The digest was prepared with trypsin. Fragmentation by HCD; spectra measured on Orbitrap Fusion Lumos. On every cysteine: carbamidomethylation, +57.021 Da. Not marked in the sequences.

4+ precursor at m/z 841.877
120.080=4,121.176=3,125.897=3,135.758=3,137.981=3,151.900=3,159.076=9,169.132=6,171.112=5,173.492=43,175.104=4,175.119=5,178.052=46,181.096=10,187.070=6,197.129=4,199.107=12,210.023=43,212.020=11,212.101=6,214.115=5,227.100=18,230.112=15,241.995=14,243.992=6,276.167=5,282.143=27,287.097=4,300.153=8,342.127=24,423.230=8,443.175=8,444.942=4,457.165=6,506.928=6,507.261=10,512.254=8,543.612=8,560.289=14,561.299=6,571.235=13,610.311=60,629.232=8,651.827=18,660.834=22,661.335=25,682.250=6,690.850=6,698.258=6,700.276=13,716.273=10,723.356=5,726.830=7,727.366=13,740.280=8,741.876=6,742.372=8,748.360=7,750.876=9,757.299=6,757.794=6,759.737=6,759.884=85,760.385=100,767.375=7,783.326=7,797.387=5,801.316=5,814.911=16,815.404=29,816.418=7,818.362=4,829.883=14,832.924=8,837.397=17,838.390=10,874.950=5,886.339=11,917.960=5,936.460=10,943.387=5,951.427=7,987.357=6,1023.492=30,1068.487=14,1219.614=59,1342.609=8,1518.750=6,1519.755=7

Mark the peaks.
  175.119 y1 +R
  276.167 y2 +T
  423.230 y3 +F
  560.289 y4 +H
  723.356 y5 +Y
  837.397 y6 +N
  936.460 y7 +V
  1023.492 y8 +S
  512.254 y8++
  1219.614 y10 +PV
  610.311 y10++
  660.834 y11++ +T
  1518.750 y13 +PT
  759.884 y13++
  506.928 y13+++
  917.960 y16++ +STQ
  187.070 b2 +GE
  629.232 b6
  757.299 b7 +Q
  886.339 b8 +E
  651.827 y11-H2O++
  750.876 y13-H2O++
  814.911 y14-H2O++
  815.404 y14-NH3++
  740.280 b7-NH3
  159.076 a2
  282.143 int PTT-H2O
  287.097 int DGN
  300.153 int PTT
  342.127 int PED
  443.175 int PEDT
  571.235 int PEDTQ
  700.276 int PEDTQE
  120.080 imm(F)
  507.261 y13+++ 13C
  661.335 y11++ 13C
  760.385 y13++ 13C
  1519.755 y13 13C

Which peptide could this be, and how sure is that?
- GEPEDTQETQEDGNSTQPTTPVSVNYHFTR (confidence 99%)

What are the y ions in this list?
y1, y2, y3, y4, y5, y6, y7, y8, y10, y11, y13 and y16.

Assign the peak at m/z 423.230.
The ion observed at m/z 423.230 is y3. It represents the last 3 residues (FTR), charge 1+.